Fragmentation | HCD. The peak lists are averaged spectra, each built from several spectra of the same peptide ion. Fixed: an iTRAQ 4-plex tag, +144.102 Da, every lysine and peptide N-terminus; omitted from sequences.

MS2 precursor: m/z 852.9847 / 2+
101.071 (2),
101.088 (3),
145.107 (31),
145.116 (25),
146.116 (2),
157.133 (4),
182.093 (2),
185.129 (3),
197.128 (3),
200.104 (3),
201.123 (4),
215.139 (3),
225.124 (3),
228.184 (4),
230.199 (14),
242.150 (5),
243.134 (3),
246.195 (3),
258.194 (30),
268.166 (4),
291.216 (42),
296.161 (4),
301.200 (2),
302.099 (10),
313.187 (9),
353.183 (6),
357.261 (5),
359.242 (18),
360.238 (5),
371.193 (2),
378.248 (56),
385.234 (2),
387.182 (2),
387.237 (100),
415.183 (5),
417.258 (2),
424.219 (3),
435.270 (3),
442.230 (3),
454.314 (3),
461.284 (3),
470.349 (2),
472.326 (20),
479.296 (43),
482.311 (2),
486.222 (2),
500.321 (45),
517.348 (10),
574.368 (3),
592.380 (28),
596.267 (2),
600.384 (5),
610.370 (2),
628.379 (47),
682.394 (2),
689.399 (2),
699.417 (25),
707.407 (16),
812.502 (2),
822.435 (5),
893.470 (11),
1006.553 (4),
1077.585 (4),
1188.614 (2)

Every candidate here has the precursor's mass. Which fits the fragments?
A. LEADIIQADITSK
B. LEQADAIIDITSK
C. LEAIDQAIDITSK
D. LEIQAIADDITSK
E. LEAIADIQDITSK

Selected: D, LEIQAIADDITSK.

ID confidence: 0.99
Peak identities: {"101.071": "Q immonium", "145.107": "cleaved tag", "157.133": "int(AI-CO)", "185.129": "int(AI)", "197.128": "int(IT-H2O)", "200.104": "int(QA)", "215.139": "int(IT)", "225.124": "int(EI-H2O)", "230.199": "a1", "242.150": "int(IQ)", "243.134": "int(EI)", "258.194": "b1", "291.216": "y1", "302.099": "int(ADD)", "313.187": "int(IQA)", "353.183": "int(EIQ-H2O)", "359.242": "a2", "360.238": "y2-H2O", "371.193": "int(EIQ)", "378.248": "y2", "387.237": "b2", "415.183": "int(IADD)", "442.230": "int(EIQA)", "461.284": "y3-H2O", "472.326": "a3", "479.296": "y3", "482.311": "b3-H2O", "500.321": "b3", "574.368": "y4-H2O", "592.380": "y4", "600.384": "a4", "610.370": "b4-H2O", "628.379": "b4", "682.394": "b5-NH3", "689.399": "y5-H2O", "699.417": "b5", "707.407": "y5", "812.502": "b6", "822.435": "y6", "893.470": "y7", "1006.553": "y8", "1077.585": "y9"}